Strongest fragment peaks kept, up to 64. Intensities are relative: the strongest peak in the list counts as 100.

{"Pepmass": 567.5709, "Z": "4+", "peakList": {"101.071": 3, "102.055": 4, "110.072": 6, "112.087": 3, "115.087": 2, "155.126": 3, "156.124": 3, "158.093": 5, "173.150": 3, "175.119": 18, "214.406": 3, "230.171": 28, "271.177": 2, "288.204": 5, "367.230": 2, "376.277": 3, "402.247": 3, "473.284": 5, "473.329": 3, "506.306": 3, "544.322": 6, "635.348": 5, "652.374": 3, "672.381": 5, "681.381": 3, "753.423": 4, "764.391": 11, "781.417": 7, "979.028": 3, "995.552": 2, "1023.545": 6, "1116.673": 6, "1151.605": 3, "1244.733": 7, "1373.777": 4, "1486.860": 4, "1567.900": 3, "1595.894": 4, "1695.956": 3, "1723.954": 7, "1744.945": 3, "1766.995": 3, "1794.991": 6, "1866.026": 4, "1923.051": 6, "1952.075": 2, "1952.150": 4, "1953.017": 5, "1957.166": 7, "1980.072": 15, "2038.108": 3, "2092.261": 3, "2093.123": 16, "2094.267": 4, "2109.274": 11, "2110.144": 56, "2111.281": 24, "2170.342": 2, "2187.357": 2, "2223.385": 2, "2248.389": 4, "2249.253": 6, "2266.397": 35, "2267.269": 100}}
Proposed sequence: [TMT6plex]-HREELEQSK[TMT6plex]QAAGGLR
Certainty: 0.99
Other contenders: none close
Mass error: -0.1 ppm
Explained intensity: 60%
Bond coverage: 14 of 15
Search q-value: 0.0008
From protein: Nuclear mitotic apparatus protein 1 (NUMA1, Q14980)
Organism: Homo sapiens
Observed mass: 2266.254 Da
Assignments:
immonium Q 101.071
immonium E 102.055
immonium H 110.072
immonium R-17 112.087
y1-17 158.093
y1 175.119
intact tag 230.171
y2-17 271.177
y2 288.204
b1 367.230
y4 402.247
y5 473.284
b2-17 506.306
y6 544.322
b3-17 635.348
b3 652.374
y7 672.381
a4 753.423
b4-17 764.391
b4 781.417
a6 995.552
b6 1023.545
y9 1116.673
b7 1151.605
y10 1244.733
y11 1373.777
y12 1486.860
a9 1567.900
b9 1595.894
a10 1695.956
b10 1723.954
y14 1744.945
a11 1766.995
b11 1794.991
b12 1866.026
b13 1923.051
a14 1952.075
b14 1980.072
precursor 2267.269

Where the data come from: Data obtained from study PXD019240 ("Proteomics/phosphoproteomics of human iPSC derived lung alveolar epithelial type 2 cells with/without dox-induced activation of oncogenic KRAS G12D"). Species sampled: Homo sapiens. Experimental condition: strain: iPSC line with NKX2-1 GFP and SFTPC tdTomato reporters; material: iPSC-derived alveolar epithelial type 2 cells; genotype: doxycycline-inducible KRAS G12D in AAVS1; extract: whole proteome; tmt mix: doxycycline vs vehicle. The digestion used trypsin. Tandem mass spectra were obtained on Q Exactive HF-X. The peak lists were processed by MaxQuant, which moves fragments of known charge to their 1+ m/z.